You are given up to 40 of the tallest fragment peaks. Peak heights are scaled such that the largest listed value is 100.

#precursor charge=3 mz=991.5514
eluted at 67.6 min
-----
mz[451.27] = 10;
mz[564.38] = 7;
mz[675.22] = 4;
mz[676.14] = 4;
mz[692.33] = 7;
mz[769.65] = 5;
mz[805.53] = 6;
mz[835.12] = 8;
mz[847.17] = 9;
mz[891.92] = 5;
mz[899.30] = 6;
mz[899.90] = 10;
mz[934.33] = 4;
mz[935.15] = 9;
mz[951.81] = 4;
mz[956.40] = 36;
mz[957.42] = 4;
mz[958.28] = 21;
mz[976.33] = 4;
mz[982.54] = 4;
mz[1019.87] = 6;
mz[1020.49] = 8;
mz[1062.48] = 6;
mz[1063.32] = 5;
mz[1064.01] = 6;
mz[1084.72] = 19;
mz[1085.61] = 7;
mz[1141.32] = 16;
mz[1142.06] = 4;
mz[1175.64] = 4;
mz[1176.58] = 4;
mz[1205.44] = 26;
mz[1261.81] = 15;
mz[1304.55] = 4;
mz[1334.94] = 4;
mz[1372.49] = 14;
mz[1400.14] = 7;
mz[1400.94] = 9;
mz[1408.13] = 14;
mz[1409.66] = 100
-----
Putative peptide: [TMTpro]-AQK[Succinyl]DEEK[TMTpro]MEIQEIQLK[TMTpro] (high)
Chemical formula: C111[13C]21H221N25[15N]6O42S | Precursor error: -1.1 ppm | Bond coverage: 10 of 15 | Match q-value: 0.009 | Protein's organism: Homo sapiens | Precursor neutral mass: 2971.632 Da | Stretches of unproven order: A1-D4, E6-M8
Labelled peaks:
451.27 y1
564.38 y2
692.33 y3
805.53 y4
1062.48 y6
1175.64 y7
1304.55 y8
847.17 b4
976.33 b5
835.12 b8^2
899.90 b9^2
956.40 b10^2
1020.49 b11^2
1084.72 b12^2
1141.32 b13^2
1205.44 b14^2
1261.81 b15^2
958.28 b5-H2O
1063.32 y6 isotope

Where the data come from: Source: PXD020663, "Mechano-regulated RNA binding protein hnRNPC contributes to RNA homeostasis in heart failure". Sample source (organism): Homo sapiens. The study asks how extracellular matrix remodelling in heart failure changes the RNA-binding protein hnRNPC, its localisation to the sarcomeric Z-disk, and alternative splicing. The proteomics part uses hnRNPC immunoprecipitation and TMT-labelled quantitative proteomics. The enzyme used for digestion was trypsin. Instrument: Orbitrap Fusion Lumos; fragmentation: CID. Fragment masses are of low resolution, good to about 0.5 m/z.